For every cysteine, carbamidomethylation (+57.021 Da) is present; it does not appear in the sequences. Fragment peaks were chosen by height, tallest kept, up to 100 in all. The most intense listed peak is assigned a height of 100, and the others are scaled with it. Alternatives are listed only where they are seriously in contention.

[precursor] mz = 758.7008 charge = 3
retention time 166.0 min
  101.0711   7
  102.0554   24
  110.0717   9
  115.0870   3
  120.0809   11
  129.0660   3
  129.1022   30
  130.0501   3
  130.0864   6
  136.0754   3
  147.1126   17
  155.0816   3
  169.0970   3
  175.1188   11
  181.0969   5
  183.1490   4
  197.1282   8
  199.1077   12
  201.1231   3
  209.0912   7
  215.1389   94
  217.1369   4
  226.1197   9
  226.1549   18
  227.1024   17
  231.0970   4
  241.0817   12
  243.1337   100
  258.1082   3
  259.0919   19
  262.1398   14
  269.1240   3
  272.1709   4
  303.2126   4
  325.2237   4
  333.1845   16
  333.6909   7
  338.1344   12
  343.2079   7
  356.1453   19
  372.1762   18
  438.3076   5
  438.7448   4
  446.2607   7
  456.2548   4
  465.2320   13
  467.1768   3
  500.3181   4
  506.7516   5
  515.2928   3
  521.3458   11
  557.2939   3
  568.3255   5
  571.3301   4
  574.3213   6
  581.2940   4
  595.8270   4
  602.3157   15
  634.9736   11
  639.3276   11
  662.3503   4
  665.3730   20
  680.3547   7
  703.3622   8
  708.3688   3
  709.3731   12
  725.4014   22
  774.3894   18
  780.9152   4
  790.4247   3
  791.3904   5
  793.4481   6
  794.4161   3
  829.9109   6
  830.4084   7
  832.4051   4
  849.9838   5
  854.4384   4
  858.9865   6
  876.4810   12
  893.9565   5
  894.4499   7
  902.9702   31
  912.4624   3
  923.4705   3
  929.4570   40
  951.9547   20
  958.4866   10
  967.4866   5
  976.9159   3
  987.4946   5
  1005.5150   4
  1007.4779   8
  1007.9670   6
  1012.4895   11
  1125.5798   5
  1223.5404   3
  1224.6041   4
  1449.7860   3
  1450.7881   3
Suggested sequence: LEEPEEPKVLT[Phospho]PEEQLADK
Confidence: firm, 99%
Mods: phosphorylation on T11
Molecular formula: C96H157N22O39P
Theoretical neutral mass: 2273.0716 Da
Explained intensity: 68%
Backbone bonds with an ion: 10 of 18
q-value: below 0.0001
From protein: Eukaryotic translation initiation factor 3 subunit J (EIF3J, O75822)
Organism: Homo sapiens
Order not shown by the fragments: L1-E2, P4-E6, P7-T11, L16-A17
Peak assignments:
  101.07 immonium Q
  102.06 immonium E
  129.10 y1-H2O
  130.09 y1-NH3
  147.11 y1
  199.11 int(EP-CO)
  209.09 int(EP-H2O)
  215.14 a2
  226.15 int(PK)
  227.10 int(EP)
  231.10 int(EE-CO)
  241.08 int(EE-H2O)
  243.13 b2
  258.11 int(EQ)
  259.09 int(EE)
  262.14 y2
  325.22 int(PKV)
  338.13 int(EEP-H2O)
  356.15 int(EEP)
  372.18 b3
  438.31 int(PKVL)
  446.26 y4
  465.23 y8²⁺
  506.75 y9-H3PO4²⁺
  557.29 y5-NH3
  574.32 y5
  581.29 int(PEEPK)
  634.97 y16³⁺
  703.36 y6
  725.40 y13-H3PO4²⁺
  774.39 y13²⁺
  829.91 y14-H2O²⁺
  830.41 y14-H2O²⁺ M+1
  832.41 y7
  854.44 y15-H3PO4²⁺
  902.97 y16-H3PO4²⁺
  929.46 y8
  951.95 y16²⁺
  967.49 y17-H3PO4²⁺
  1007.48 y17-H2O²⁺
  1007.97 y17-NH3²⁺
  1012.49 y9-H3PO4
  1125.58 y10-H3PO4
  1449.79 y13-H3PO4
  1450.79 y13-H3PO4 M+1

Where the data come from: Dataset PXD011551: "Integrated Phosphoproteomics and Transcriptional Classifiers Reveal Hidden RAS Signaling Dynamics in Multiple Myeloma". organism=Homo sapiens. Sample details: health: multiple myeloma; strain: MM.1S; extract: phosphopeptide enrichment (Fe3+-IMAC). Digested with trypsin. Fragmentation was carried out by HCD, with Q Exactive Plus as the instrument.